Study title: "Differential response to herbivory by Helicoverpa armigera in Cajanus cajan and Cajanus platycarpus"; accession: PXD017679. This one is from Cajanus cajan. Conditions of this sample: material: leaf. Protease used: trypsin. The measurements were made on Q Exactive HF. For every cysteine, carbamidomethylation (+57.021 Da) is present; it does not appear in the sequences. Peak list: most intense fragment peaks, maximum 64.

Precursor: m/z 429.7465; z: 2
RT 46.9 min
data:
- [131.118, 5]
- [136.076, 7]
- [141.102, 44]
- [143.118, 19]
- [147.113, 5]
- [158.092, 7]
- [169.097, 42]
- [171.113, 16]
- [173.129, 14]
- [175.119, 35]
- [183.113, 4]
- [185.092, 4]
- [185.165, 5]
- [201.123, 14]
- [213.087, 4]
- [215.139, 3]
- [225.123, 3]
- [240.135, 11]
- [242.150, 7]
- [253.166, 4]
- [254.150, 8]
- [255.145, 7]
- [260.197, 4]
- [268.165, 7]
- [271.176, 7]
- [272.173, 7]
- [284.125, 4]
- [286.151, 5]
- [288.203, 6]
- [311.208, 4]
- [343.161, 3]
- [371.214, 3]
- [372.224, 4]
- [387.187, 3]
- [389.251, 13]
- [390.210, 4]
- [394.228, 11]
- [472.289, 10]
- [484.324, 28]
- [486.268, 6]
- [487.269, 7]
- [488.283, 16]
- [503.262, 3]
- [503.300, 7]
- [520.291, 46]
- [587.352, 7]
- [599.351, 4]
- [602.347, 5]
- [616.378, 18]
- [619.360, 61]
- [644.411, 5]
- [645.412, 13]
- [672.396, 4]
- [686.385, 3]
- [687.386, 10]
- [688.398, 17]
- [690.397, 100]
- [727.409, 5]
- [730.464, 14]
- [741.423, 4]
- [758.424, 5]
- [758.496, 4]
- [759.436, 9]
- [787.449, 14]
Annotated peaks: y6 = 690.40; y5 = 619.36; y4 = 520.29; a2 = 141.10; b2 = 169.10; y1 = 175.12; internal-AV-CO = 143.12; internal-AV = 171.11; y7 = 787.45; y3 = 389.25; b3 = 240.14; y7++ = 394.23; internal-PAV = 268.17; y2-NH3 = 271.18; y1-NH3 = 158.09; y2 = 288.20; y3-NH3 = 372.22; internal-TI = 215.14; y4-NH3 = 503.26
Peptide: APAVMTIR
Probability correct: 99%
Modified residues: none
Elemental formula: C37H67N11O10S
Calculated monoisotopic mass: 857.4793 Da
Matched intensity: 58%
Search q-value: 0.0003
Neutral mass: 857.478 Da
Order not shown by the fragments: none